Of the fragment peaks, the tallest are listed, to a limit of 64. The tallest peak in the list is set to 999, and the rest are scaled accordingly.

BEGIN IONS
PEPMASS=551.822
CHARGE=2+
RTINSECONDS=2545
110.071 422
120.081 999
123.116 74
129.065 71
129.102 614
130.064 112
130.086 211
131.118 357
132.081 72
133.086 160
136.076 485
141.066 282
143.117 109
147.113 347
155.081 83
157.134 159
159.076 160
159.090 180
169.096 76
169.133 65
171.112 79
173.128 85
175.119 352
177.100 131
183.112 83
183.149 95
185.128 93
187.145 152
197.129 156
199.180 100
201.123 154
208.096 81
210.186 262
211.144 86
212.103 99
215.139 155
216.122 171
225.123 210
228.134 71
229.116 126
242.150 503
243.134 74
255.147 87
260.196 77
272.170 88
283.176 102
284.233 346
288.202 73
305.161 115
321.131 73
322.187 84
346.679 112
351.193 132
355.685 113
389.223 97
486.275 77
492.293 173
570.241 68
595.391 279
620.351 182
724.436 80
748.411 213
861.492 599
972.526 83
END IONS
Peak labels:
120.081	imm. F
175.119	y1
225.123	b2-NH3
242.150	b2
305.161	y2-NH3
322.187	y2
492.293	y4
620.351	y5
748.411	y6
861.492	y7
972.526	y8-NH3
Sequence: LQLQQGLFR
Estimated probability: 0.99
Monoisotopic mass: 1101.6295 Da | Source protein: Gigaxonin (GAN, Q9H2C0) | Location: 583-591 | Protein's organism: Homo sapiens

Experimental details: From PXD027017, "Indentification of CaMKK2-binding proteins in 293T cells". Organism: Homo sapiens. Sample conditions: strain: HEK293T; material: cells; genotype: Flag empty vector; treatment: pull-down control (Flag empty vector); extract: anti-Flag immunoprecipitate. The proteins were cleaved with trypsin. Acquisition: HCD on Q Exactive.